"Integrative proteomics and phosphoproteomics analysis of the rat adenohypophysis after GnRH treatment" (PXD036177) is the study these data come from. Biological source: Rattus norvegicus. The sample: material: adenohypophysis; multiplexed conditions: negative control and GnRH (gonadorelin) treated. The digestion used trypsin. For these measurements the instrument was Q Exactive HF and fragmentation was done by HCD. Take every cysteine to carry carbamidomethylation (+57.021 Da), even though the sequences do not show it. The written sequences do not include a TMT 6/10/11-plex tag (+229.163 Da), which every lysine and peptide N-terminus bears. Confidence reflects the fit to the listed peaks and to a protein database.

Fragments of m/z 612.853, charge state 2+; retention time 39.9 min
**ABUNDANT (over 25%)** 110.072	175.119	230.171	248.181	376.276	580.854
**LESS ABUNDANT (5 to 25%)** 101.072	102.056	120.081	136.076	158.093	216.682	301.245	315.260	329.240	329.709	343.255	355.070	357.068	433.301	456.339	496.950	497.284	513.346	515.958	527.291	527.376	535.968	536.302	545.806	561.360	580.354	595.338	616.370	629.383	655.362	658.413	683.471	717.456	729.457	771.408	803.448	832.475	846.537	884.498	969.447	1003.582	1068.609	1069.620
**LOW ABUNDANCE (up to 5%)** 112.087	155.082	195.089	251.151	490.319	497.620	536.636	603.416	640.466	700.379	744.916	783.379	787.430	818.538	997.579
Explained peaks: imm(R-NH3) 112.087; imm(Y) 136.076; y1-NH3 158.093; y1 175.119; cleaved tag 230.171; a1 301.245; b1 329.240; precursor-CH4SO^2 580.854; b5 683.471; y7 783.379; a6 818.538; y8-CH4SO 832.475; b6 846.537
Peptide: VLAGLYM[Oxidation]GR
Probability: 0.90
PTMs: oxidation on M7
Calculated monoisotopic mass: 1223.6899 Da
Matched intensity: 32%
Bonds covered: 5 of 8
Residues the ladder does not order: A3-L5, M7-G8